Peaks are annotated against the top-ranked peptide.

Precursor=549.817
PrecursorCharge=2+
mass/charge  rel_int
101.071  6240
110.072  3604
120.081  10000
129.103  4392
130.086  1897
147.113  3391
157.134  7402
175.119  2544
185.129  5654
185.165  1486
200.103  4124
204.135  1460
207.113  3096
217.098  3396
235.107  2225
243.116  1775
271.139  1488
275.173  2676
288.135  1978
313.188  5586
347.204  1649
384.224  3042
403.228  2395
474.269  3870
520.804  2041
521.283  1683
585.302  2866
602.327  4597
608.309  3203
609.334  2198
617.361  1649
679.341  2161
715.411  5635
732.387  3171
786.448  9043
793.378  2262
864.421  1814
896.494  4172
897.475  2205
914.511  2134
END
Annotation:
147.11 y1
275.17 y3
403.23 y4
474.27 y5
602.33 y6
715.41 y7
786.45 y8
914.51 y9
185.13 b2
313.19 b3
384.22 b4
129.10 y1-H2O
130.09 y1-NH3
585.30 y6-NH3
897.48 y9-NH3
157.13 a2
200.10 int AQ
271.14 int AQA
101.07 imm(Q)
First choice: LAQAIQAQGAK
Probability: 0.99
Elemental formula: C47H83N15O15
Calculated monoisotopic mass: 1097.6193 Da
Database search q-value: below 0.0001
Protein's organism: Bacillus subtilis
Order not fixed by the main ion series: L1-A2, G9-A10

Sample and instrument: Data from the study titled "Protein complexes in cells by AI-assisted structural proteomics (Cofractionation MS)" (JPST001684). This one is from Bacillus subtilis subsp. subtilis str. 168. Sample details: strain: 168. The digestion used trypsin. The measurements were made on Q Exactive.